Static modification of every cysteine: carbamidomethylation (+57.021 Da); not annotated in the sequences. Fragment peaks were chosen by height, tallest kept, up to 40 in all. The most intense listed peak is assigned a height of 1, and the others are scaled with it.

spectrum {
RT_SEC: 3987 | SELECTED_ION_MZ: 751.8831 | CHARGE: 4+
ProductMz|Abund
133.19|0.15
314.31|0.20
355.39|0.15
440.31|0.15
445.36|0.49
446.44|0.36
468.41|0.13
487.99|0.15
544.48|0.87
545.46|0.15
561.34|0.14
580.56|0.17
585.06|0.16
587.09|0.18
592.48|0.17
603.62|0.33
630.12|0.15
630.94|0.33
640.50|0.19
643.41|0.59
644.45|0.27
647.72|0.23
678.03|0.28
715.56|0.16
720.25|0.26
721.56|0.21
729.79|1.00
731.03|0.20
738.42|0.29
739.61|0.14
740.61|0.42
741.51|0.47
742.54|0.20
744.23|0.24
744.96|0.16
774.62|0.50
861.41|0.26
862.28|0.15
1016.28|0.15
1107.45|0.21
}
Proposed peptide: IQHSITAQDHQPTPDSCIISMVVGQLK isolated at M+1
Est. probability: 80%
Alternatives: other, 20%
Fragment assignments:
y4	445.36
y5 +V	544.48
y6 +V	643.41
y7 +M	774.62
y8 +S	861.41
y9²⁺ +I	487.99
b8²⁺	440.31
b13²⁺	729.79
b20³⁺	744.23
b5-H2O	561.34
y5 M+1	545.46
y6 M+1	644.45
y8 M+1	862.28

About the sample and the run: Organisms in this study: Homo sapiens and Mus musculus. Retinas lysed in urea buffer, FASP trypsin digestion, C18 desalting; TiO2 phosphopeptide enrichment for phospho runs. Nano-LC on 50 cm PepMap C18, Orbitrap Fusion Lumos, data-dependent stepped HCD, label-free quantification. Sample conditions: genotype: Abca4-/-Rdh8-/- double knockout; material: retina. The protease used was trypsin. Instrument: Orbitrap Fusion Lumos, HCD. Fragment masses are of low resolution, good to about 0.5 m/z.